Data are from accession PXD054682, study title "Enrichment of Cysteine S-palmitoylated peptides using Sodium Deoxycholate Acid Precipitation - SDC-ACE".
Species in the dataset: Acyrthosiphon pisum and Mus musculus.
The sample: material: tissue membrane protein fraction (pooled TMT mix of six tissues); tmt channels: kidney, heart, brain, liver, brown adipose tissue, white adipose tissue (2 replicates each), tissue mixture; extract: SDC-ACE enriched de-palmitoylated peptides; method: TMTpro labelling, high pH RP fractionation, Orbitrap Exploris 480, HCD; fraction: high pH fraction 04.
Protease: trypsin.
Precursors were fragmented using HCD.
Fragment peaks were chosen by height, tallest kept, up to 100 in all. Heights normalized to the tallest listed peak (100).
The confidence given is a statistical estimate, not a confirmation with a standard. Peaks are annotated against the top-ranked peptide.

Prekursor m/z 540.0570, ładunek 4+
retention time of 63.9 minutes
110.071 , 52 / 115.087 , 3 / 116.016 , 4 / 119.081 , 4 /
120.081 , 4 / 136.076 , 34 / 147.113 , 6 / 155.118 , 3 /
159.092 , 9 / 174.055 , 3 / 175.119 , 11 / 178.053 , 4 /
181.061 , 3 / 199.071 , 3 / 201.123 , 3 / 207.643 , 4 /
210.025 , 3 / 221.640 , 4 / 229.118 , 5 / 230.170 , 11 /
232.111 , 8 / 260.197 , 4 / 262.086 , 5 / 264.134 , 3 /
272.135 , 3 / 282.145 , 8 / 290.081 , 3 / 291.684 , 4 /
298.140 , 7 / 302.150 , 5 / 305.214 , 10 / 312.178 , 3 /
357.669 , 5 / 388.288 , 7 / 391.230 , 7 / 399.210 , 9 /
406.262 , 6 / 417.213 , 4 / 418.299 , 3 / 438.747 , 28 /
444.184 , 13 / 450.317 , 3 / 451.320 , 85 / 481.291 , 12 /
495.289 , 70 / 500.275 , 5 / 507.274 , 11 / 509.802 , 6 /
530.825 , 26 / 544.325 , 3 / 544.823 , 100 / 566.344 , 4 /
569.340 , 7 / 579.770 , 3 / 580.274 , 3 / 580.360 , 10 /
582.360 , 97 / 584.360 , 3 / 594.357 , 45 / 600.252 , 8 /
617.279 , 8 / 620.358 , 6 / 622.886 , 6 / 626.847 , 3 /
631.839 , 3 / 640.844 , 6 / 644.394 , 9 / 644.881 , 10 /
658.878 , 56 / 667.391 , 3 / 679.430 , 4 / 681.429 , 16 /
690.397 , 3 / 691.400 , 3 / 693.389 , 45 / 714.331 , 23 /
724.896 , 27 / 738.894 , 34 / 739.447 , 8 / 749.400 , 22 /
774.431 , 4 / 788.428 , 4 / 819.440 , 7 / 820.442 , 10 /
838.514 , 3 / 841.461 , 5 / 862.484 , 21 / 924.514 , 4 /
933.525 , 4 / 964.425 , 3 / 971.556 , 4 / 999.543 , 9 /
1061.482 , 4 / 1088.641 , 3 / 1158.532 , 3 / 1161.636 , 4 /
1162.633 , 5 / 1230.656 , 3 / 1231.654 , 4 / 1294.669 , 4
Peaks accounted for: 451.320 y1; 582.360 y2; 291.684 y2(2+); 681.429 y3; 841.461 y4; 272.135 b2; 444.184 b4; 438.747 b5(2+); 495.289 b6(2+); 1088.641 b7; 544.823 b7(2+); 594.357 b8(2+); 658.878 b9(2+); 738.894 b10(2+); 788.428 b11(2+); 971.556 b6-H2O; 201.123 int. VE-CO; 229.118 int. VE; 262.086 int. EC[Carbamidomethyl]-CO; 290.081 int. EC[Carbamidomethyl]; 305.214 whole tag
Leading candidate: RDGDK[TMTpro]LVVEC[Carbamidomethyl]VMK[TMTpro] 0.99
Modifications: a TMTpro tag on K5, carbamidomethylation on C10 and a TMTpro tag on K13 | Calculated monoisotopic mass: 2156.1943 Da | Precursor error: +2.1 ppm | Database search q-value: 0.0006 | From protein: Fatty acid-binding protein, adipocyte (Fabp4, P04117) | Residues: 109-121 | Organism: Mus musculus | Residues the ladder does not order: R1-D2, G3-D4